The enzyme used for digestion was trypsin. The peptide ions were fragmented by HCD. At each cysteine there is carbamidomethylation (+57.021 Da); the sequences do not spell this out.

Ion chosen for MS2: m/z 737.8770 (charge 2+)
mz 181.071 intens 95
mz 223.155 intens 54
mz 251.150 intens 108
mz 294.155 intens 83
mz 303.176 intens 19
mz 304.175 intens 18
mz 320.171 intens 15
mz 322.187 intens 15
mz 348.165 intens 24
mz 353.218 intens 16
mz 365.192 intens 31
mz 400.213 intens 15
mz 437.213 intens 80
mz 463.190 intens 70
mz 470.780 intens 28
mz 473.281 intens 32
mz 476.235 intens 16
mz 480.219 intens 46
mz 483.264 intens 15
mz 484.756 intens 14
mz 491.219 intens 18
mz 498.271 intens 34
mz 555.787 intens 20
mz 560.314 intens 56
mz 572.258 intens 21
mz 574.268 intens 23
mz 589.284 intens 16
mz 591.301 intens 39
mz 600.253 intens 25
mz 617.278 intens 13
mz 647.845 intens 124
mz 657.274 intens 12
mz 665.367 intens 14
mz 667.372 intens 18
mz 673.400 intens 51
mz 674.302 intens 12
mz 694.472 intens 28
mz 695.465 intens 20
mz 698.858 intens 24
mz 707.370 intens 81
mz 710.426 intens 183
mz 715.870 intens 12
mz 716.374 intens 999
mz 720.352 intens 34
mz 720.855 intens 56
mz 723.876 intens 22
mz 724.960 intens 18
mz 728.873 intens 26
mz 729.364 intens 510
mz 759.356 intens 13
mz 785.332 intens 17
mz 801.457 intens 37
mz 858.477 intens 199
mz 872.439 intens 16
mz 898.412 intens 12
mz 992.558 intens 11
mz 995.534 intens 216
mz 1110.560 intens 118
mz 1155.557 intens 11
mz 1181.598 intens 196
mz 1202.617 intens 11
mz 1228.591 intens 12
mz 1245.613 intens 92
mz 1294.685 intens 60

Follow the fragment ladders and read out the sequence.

The 2+ precursor ion, m/z 737.8770, has neutral mass 1473.739 Da.

The y-ion series, read from the C-terminus, with a start of 19.018 (water plus a proton):
y2 303.176: +284.158 = possibly Q + R
y4 473.281: +170.105 = possibly A + V, or G + L/I
y5 560.314: +87.033 = S
y6 673.400: +113.086 = L/I
y7 801.457: +128.057 = Q
y8 858.477: +57.020 = G
y9 995.534: +137.057 = H
y10 1110.560: +115.026 = D
y11 1181.598: +71.038 = A
y12 1294.685: +113.087 = L/I
Last y -> MH+ (whole peptide): 180.06 = H with the terminal +43.01

With a proton (1.007) as the starting point, the b ladder from the N-terminus reads:
b1 181.071: +180.064 = H with the terminal +43.01
b2 294.155: +113.084 = L/I
b3 365.192: +71.037 = A
b4 480.219: +115.027 = D
b5 617.278: +137.059 = H
b6 674.302: +57.024 = G

These steps get as far as [Carbamyl]-HLADHGQLS<gap 170.105><gap 284.158>, leaving the gaps open. I and L are not distinguished.

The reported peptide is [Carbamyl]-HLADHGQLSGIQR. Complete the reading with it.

The gap of 170.105 is GI, calculated 170.106.
The gap of 284.158 is QR, calculated 284.160.
Calculated mass 1473.744 Da; observed 1473.739 Da.

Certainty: confident
Assignments:
181.07: b1
294.16: b2
303.18: y2
365.19: b3
437.21: internal LADH
473.28: y4
480.22: b4
498.27: y9(2+)
555.79: y10(2+)
560.31: y5
589.28: a5
591.30: y11(2+)
617.28: b5
647.85: y12(2+)
673.40: y6
674.30: b6
728.87: prec-H2O(2+)
729.36: prec-NH3(2+)
785.33: b7-NH3
801.46: y7
858.48: y8
898.41: b8-NH3
995.53: y9
1110.56: y10
1155.56: b11-NH3
1181.60: y11
1294.69: y12